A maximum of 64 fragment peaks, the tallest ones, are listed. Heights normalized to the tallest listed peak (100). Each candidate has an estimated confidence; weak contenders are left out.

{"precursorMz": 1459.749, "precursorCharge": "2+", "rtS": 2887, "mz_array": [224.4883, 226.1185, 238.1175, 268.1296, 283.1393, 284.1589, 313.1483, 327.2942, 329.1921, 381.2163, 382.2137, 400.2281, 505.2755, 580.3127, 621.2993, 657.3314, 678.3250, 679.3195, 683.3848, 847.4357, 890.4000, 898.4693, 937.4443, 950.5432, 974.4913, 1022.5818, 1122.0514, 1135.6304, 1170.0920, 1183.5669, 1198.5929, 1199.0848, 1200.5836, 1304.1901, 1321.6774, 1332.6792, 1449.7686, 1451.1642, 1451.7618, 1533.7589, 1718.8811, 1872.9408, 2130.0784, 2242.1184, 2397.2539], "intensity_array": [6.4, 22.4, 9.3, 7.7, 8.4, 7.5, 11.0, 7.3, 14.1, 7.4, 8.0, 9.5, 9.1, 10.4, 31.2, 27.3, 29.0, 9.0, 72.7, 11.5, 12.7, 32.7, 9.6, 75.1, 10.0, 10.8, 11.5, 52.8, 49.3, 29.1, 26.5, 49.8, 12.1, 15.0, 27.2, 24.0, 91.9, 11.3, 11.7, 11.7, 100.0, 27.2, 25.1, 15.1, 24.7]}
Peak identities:
ion	m/z
y3+ +GPR	329.1921
y4+ +A	400.2281
y7+ +P[+15.9949]GI	683.3848
y10+ +PGL	950.5432
y13+ +GGA	1135.6304
y15+ +GE	1321.6774
y16+ +K	1449.7686
y19+ +PGD	1718.8811
y25+	2242.1184
y26++ +P	1170.0920
y27++ +G	1198.5929
b4+	313.1483
b7+ +PIG	580.3127
b10+ +PP[+15.9949]G	847.4357
b14+	1200.5836
b3-H2O+	238.1175
b6-H2O+	505.2755
b14-NH3+	1183.5669
int(QP)	226.1185
int(GPP[+15.9949])	268.1296
int(GQP)	283.1393
int(GLP[+15.9949])	284.1589
y27++ M+1	1199.0848
Sequence: GPTGPIGPP[+15.9949]GPAGQPGDKGEGGAPGLP[+15.9949]GIAGPR - 35%

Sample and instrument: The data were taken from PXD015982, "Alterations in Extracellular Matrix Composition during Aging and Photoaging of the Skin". Species: Homo sapiens. Sample details: material: skin, hip; extract: insoluble ECM fraction (CNBr digest). The protease used was trypsin. Acquisition was done on LTQ Orbitrap Velos.